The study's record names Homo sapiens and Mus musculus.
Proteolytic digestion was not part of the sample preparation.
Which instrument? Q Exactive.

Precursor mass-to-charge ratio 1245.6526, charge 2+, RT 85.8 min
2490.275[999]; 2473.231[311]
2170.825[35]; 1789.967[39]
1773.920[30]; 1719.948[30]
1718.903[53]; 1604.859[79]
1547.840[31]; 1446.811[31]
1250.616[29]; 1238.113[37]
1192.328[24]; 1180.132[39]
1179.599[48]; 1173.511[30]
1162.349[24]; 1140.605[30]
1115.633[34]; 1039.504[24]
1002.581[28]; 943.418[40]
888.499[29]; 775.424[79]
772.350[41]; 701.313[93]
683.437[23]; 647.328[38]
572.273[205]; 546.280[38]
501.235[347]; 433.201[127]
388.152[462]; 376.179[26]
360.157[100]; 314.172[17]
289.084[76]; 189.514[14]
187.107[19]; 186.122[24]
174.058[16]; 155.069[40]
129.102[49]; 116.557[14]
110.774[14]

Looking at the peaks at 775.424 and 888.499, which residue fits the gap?
The step is 113.075; leucine or isoleucine (L/I) has residue mass 113.084 and matches it.

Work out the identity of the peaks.
376.179 = y_3 +KDN, 433.201 = y_4 +G, 546.280 = y_5 +L, 647.328 = y_6 +T, 775.424 = y_7 +K, 888.499 = y_8 +L, 1115.633 = y_10 +NL, 1446.811 = y_13 +FAL, 1789.967 = y_17, 174.058 = b_1 +[Acetyl]-M, 289.084 = b_2 +D, 388.152 = b_3 +V, 501.235 = b_4 +L, 572.273 = b_5 +A, 701.313 = b_6 +E, 772.350 = b_7 +A, 943.418 = b_9 +NG, 1179.599 = b_22^2, 1173.511 = b_11-H2O, 360.157 = a_3, 2490.275 = precursor, 186.122 = int(GK)

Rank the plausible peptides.
[Acetyl]-MDVLAEANGTFALNLLKTLGKDN
Estimated confidence: 99%

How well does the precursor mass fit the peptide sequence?
Calculated m/z 1245.6491 implies an error of +2.8 ppm.

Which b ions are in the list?
b1, b2, b3, b4, b5, b6, b7, b9 and b22.

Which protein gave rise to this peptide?
Serpin B6 (SERPINB6, P35237, Homo sapiens), residues 1 to 23.

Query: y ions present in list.
y3, y4, y5, y6, y7, y8, y10, y13 and y17.